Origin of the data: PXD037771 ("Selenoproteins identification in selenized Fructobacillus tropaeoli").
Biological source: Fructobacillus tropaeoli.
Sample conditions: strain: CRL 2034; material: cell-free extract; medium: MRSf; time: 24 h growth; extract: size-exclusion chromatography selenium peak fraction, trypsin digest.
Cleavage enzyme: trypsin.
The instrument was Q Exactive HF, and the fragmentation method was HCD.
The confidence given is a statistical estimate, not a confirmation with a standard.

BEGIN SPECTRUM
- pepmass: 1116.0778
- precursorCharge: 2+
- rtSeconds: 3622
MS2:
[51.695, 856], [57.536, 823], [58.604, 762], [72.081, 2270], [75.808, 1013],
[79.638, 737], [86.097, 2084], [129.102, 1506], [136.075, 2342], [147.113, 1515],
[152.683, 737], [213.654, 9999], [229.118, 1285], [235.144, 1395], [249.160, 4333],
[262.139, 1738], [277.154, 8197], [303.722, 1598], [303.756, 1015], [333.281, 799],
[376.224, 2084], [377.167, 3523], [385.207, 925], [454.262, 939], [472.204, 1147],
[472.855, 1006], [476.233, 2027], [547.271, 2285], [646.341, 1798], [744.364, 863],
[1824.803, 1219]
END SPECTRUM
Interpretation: IYVEGEGVVLNEPSVVAVDDK - fairly high, 90%
Mods: none; Elemental formula: C99H159N23O35; Precursor error: +1.9 ppm; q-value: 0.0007; Protein match: Cell shape-determining protein MreB (mreB, A0A3F3H0Y8); Position in protein: 16-36; Observed mass: 2230.141 Da; Residues the ladder does not order: I1-Y2, E4-V15
Explained peaks: imm V = 72.081, imm L/I = 86.097, y1-H2O = 129.102, imm Y = 136.075, y1 = 147.113, int(VE) = 229.118, a2 = 249.160, y2 = 262.139, b2 = 277.154, b3 = 376.224, y3 = 377.167, int(EGVV) = 385.207, y4 = 476.233, y5 = 547.271, y6 = 646.341